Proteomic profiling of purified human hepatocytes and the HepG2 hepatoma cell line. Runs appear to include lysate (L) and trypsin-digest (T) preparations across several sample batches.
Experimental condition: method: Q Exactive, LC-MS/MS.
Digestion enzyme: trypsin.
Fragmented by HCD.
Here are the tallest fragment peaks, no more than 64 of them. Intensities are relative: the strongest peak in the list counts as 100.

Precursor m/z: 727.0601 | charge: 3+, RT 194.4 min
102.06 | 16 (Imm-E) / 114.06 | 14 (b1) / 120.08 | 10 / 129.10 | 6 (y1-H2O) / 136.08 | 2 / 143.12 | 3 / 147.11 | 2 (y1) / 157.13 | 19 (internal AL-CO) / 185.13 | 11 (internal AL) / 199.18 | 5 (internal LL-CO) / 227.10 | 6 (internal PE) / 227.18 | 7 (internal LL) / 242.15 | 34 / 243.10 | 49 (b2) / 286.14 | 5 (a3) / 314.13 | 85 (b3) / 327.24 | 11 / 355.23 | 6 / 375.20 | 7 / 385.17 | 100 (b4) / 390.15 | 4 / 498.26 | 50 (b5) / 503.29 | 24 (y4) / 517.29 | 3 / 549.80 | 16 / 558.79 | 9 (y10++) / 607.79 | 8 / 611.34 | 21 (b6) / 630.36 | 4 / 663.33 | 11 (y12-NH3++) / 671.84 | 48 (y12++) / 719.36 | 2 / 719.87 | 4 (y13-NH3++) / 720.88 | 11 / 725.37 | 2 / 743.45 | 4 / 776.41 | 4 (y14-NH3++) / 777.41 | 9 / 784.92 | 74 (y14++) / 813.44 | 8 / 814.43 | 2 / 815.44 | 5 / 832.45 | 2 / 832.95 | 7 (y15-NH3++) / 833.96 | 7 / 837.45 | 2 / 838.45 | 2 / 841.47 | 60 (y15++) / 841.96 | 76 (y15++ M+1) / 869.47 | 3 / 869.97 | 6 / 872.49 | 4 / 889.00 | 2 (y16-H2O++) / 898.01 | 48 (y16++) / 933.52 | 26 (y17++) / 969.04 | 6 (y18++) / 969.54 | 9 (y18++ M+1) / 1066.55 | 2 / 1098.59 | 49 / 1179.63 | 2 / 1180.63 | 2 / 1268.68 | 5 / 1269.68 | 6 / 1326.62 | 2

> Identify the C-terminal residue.
Lysine [K].

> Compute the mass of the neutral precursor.
The neutral mass is 2178.158 Da, from (m/z − 1.00728) × 3.

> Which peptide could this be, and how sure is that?
[+42.0106]-AEAALLLLPEAAAERDAREK, 99%

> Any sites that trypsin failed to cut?
After R15 and R18; 2 in total.

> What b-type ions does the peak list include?
b1, b2, b3, b4, b5 and b6.

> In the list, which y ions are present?
y1, y4, y10, y12, y14, y15, y16, y17 and y18.